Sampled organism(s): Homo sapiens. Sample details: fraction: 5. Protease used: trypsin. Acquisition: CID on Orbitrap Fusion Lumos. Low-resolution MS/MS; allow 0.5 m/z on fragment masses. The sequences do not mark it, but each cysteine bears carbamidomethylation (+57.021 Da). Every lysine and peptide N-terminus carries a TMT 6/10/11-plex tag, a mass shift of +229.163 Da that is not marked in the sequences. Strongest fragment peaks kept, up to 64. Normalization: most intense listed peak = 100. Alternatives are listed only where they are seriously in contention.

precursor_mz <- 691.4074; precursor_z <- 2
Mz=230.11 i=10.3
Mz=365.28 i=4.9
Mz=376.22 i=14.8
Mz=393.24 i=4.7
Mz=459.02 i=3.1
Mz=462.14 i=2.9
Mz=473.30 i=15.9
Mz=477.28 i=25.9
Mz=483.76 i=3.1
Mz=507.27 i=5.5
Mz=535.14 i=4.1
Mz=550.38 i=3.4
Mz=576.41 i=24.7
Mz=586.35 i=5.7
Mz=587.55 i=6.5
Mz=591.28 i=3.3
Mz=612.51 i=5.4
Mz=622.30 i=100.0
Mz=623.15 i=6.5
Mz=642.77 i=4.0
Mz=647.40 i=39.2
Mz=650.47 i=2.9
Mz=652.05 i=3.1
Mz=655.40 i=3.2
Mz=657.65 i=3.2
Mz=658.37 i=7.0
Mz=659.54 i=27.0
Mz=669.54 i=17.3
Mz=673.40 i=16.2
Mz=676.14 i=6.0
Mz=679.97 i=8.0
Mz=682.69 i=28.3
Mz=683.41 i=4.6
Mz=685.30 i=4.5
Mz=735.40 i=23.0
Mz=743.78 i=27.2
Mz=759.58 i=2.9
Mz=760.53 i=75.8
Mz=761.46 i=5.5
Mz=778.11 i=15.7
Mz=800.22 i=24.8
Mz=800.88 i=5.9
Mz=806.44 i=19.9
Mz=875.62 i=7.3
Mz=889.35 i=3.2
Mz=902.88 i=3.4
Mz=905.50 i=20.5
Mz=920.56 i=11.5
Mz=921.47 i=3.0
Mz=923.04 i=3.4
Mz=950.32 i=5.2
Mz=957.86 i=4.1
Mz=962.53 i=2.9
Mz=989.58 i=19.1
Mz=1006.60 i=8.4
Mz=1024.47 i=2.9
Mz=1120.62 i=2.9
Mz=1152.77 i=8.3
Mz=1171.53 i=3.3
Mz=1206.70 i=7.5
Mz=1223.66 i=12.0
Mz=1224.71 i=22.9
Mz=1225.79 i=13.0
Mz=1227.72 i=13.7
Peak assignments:
  365.28 a1
  376.22 y1
  393.24 b1
  477.28 y2
  507.27 b2
  576.41 y3
  622.30 b3
  623.15 b3 isotope
  647.40 y4
  682.69 precursor-H2O++
  735.40 b4
  760.53 y5
  761.46 y5 isotope
  806.44 b5
  875.62 y6
  905.50 b6
  989.58 y7
  1006.60 b7
Proposed sequence: YNDIAVTK
Certainty: 99%
Calculated mass: 1380.8019 Da; Intensity explained: 54%; Protein: Ubiquitin carboxyl-terminal hydrolase 25 (USP25, Q9UHP3); Protein's organism: Homo sapiens; Neutral mass: 1380.800 Da; Order taken from the database: none